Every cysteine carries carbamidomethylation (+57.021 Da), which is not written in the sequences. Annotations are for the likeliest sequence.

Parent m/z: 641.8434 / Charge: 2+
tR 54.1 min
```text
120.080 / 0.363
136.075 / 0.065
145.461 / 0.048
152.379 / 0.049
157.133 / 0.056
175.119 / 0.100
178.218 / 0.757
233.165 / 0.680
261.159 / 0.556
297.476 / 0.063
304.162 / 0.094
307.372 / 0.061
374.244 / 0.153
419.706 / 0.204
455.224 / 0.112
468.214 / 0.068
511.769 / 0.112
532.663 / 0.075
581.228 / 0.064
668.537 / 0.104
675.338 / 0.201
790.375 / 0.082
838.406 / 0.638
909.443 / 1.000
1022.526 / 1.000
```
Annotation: y1 = 175.119, y2 = 304.162, y4 = 675.338, y5 = 838.406, y5(2+) = 419.706, y6 = 909.443, y6(2+) = 455.224, y7 = 1022.526, y7(2+) = 511.769, b2 = 261.159, b3 = 374.244, a2 = 233.165, imm F = 120.080, imm Y = 136.075
Candidate peptides:
  FLLAYK(gg)EER	99%
Intensity explained: 79%
Bonds covered: 6 of 8
Protein match: DNA polymerase epsilon catalytic subunit A (POLE, Q07864)
Organism: Homo sapiens
Order not shown by the fragments: F1-L2, K6-E7

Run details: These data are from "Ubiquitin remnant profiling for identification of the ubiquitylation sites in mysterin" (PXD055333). The sample originates from Homo sapiens. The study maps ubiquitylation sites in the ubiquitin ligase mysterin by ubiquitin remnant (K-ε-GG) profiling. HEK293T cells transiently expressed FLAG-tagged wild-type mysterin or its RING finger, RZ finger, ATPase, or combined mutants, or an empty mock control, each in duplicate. Sample conditions: strain: HEK293T; material: cells; genotype: mysterin RING finger mutant (H4014N) overexpression; extract: K-ε-GG ubiquitin remnant peptide enrichment. Protein cleavage by trypsin. The peptide ions were fragmented by HCD; the mass spectrometer was Orbitrap Fusion Lumos.